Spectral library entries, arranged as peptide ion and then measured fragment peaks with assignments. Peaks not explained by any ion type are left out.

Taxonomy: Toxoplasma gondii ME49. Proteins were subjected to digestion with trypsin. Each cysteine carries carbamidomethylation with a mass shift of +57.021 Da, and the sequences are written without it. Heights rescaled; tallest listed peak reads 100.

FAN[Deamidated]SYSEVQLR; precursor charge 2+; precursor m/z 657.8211
BEGIN PEAKS
(191.118) 56 a2
(219.113) 35 b2
(539.755) 13 y9-H2O++
(644.369) 24 y5
(731.399) 57 y6
(894.475) 56 y7
(981.500) 26 y8
(1096.523) 100 y9
(1167.563) 20 y10
END PEAKS
Reliability: near certain